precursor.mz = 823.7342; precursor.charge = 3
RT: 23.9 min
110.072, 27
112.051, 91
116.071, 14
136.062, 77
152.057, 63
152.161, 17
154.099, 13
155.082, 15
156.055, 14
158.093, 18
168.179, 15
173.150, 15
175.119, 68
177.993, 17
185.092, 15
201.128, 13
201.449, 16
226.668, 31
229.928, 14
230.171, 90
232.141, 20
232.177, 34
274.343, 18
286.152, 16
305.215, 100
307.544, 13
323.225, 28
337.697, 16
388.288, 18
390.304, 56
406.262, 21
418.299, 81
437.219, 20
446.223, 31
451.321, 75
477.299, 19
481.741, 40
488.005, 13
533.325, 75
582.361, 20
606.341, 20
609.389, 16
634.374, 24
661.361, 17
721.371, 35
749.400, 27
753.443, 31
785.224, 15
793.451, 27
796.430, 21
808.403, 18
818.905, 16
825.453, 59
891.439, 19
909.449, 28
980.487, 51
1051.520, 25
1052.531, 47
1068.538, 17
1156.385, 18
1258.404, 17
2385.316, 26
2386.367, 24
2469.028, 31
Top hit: (tmtpro)-TAEDSTAAM(ox)SSDSAAGSSAK(tmtpro)
Match confidence: firm, 99%
Intensity explained: 23%; Bond coverage: 11 of 19; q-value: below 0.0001; Source protein: RNA-binding protein 47 (RBM47, A0AV96); Position in protein: 2-21; Order taken from the database: M9-A15, G16-S17, S18-A19
Marked peaks:
305.215	intact tag
406.262	b1
451.321	y1
477.299	b2
606.341	b3
609.389	y3
721.371	b4
753.443	y5
808.403	b5
891.439	b6-H2O
909.449	b6
980.487	b7
1051.520	b8

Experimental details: In terms of species, the sample is from Homo sapiens. Digestion enzyme: trypsin. Fragment spectra were generated by HCD and measured on Orbitrap Exploris 480.